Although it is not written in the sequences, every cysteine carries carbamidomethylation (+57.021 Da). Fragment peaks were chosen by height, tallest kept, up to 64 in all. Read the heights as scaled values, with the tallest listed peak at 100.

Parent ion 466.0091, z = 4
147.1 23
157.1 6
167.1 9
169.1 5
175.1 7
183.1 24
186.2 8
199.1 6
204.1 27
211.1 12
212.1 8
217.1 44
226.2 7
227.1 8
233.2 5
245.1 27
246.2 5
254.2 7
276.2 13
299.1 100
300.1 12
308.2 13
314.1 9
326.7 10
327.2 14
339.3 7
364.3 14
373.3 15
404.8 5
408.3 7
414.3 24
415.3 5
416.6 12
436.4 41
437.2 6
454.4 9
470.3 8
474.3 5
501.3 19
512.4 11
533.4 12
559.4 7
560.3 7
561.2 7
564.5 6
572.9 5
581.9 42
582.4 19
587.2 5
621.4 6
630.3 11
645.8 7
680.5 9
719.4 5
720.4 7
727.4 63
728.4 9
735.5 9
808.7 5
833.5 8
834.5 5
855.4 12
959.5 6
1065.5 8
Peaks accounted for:
- y1, 147.1
- y2, 204.1
- y4, 414.3
- y5, 501.3
- y6, 630.3
- y7, 727.4
- y7(2+), 364.3
- y8, 855.4
- y10, 1065.5
- y10(2+), 533.4
- y11(2+), 581.9
- y12(2+), 645.8
- y13(2+), 719.4
- y14(3+), 512.4
- b2, 327.2
- b11(3+), 454.4
- y2-H2O, 186.2
- y11-H2O(2+), 572.9
- a2, 299.1
- y4 isotope, 415.3
- y7 isotope, 728.4
Proposed peptide: YYPFKPPIKPESPLGK (very high, 99%)
Calculated monoisotopic mass: 1860.0186 Da; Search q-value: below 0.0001; Order not shown by the fragments: P7-I8, P13-L14

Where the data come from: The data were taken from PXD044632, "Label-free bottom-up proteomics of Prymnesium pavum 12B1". The sample was obtained from Prymnesium parvum. Digested with trypsin. Recorded with HCD fragmentation (instrument: Orbitrap Fusion). The fragment scans are low resolution (about ±0.5 m/z).